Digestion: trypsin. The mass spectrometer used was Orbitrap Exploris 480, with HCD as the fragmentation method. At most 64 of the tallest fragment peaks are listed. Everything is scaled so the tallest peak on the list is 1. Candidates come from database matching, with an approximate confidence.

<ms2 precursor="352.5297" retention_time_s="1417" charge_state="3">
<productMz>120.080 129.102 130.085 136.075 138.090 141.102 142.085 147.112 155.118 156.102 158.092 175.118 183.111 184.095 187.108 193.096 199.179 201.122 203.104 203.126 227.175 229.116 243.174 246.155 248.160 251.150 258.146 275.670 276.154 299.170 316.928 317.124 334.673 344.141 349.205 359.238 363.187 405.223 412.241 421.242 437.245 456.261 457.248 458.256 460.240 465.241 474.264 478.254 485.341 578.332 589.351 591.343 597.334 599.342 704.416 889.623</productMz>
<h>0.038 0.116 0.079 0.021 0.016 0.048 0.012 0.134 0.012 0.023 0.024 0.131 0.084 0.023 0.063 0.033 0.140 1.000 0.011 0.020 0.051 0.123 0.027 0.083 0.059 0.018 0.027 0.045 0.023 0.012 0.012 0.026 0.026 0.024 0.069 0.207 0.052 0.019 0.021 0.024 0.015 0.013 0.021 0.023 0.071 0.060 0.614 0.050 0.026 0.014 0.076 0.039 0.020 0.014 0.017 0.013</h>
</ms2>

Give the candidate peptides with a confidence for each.
DVHILETTK
Assignment confidence: very strong, 99%

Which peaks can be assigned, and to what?
ion	m/z
y1+	147.112
y2+	248.160
y3+	349.205
y4+	478.254
y5+	591.343
y6+	704.416
y7++	421.242
b4+	465.241
b5+	578.332
y1-H2O+	129.102
y1-NH3+	130.085
y4-H2O+	460.240
y7-H2O++	412.241
a2+	187.108

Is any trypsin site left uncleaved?
No.

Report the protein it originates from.
DNA mismatch repair proteins mutS family domain-containing protein (msh-2, Q9TXR4), residues 509 to 517.